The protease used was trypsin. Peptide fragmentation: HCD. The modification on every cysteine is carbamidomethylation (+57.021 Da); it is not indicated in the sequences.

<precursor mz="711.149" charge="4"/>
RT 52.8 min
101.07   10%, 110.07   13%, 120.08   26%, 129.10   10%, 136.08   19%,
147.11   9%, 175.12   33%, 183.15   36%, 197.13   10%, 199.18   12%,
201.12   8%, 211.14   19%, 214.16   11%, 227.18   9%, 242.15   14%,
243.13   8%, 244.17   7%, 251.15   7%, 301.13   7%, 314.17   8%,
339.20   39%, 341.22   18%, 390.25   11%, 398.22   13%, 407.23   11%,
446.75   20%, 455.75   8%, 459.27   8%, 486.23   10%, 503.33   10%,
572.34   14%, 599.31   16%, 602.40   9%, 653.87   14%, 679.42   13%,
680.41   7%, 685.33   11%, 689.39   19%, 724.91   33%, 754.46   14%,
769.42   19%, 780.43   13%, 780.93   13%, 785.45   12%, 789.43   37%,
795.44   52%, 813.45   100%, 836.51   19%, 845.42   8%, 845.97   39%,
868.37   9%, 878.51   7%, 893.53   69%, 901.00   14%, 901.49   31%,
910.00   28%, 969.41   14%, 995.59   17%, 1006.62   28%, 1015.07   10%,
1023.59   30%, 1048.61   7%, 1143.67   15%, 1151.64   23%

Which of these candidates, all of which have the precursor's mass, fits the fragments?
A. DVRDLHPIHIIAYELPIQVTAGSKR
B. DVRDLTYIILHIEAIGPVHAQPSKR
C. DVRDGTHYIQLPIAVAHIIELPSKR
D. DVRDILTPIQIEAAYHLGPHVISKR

D fits best.

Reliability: high
Fragment assignments:
813.45	b7
893.53	y8
795.44	b7-H2O
339.20	internal PIQ
845.97	y15 2+
789.43	y14 2+
183.15	internal PI-CO
724.91	y13 2+
175.12	y1
901.49	y16-NH3 2+
1023.59	b9
1006.62	y9
910.00	y16 2+
1151.64	b10
446.75	b8-H2O 2+
136.08	immonium Y
836.51	y7
689.39	y12 2+
211.14	internal PI
995.59	a9
599.31	b5
1143.67	y10
653.87	y11 2+
901.00	y16-H2O 2+
242.15	internal IQ
572.34	y10 2+
398.22	b7-H2O 2+
110.07	immonium H
780.43	b21 3+
199.18	internal IL-CO
785.45	a7
407.23	b7 2+
214.16	internal IQ-CO
390.25	y3
503.33	y4
101.07	immonium Q
1015.07	y18 2+
486.23	b4
227.18	internal IL
602.40	y5
243.13	internal IE
201.12	internal IS
455.75	b8 2+
314.17	internal IEA
301.13	internal YH
251.15	internal HL